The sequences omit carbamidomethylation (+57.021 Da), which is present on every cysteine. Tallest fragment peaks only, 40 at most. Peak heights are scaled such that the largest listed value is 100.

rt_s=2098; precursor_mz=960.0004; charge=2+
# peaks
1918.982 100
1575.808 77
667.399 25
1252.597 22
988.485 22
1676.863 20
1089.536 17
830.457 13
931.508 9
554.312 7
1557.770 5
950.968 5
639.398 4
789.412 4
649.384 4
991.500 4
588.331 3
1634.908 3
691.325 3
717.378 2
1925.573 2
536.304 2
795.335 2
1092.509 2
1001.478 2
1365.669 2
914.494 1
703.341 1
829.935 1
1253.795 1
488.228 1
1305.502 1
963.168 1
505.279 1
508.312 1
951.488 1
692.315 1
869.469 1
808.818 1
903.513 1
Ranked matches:
- ELTPLIYTPTVGEACVR (90%)
Molecular formula: C85H139N21O27S | Share of listed intensity explained: 88% | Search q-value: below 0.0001 | Source protein: Malic enzyme (PDIGIT_LOCUS8353, A0A9W4UGG4) | Protein positions: 131-147 | Organism: Periconia digitata | Neutral mass: 1917.986 Da
Fragment assignments: y6 at 691.33, y9 at 988.49, y10 at 1089.54, y11 at 1252.60, y12 at 1365.67, y14 at 1575.81, y15 at 1676.86, b5 at 554.31, b6 at 667.40, b7 at 830.46, b8 at 931.51, y4-NH3 at 488.23, y14-H2O at 1557.77, y15-H2O²⁺ at 829.94, b5-H2O at 536.30, b6-H2O at 649.38, a8 at 903.51, p-NH3²⁺ at 951.49, p at 1918.98

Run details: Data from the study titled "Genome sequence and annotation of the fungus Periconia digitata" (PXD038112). Taxon: Periconia digitata. Experimental condition: strain: Y3 (CNCM I-4278); material: mycelium. Enzymatic digestion was performed using trypsin. What were the spectra measured on? timsTOF Pro.